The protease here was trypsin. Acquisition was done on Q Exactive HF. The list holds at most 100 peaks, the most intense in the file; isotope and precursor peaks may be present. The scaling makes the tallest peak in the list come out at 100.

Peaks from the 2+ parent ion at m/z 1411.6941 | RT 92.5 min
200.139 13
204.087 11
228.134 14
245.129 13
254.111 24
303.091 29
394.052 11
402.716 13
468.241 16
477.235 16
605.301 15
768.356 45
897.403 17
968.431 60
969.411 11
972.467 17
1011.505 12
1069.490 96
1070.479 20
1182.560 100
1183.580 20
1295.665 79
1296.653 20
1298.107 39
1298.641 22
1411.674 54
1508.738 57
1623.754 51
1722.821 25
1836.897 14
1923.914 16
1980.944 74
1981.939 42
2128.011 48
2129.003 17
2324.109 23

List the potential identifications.
NLPSSPVFGSNVDNVLLTAEYQTSNR [90%]

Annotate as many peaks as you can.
{"200.139": "a2", "228.134": "b2", "468.241": "internal-PSSPV", "477.235": "y4", "605.301": "y5", "768.356": "y6", "897.403": "y7", "968.431": "y8", "1069.490": "y9", "1182.560": "y10", "1295.665": "y11", "1298.107": "y24(2+)", "1508.738": "y13", "1623.754": "y14", "1722.821": "y15", "1836.897": "y16", "1923.914": "y17", "1980.944": "y18", "1981.939": "y18 M+1", "2128.011": "y19", "2129.003": "y19 M+1", "2324.109": "y21"}

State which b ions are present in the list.
b2.

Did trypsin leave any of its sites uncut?
There are none.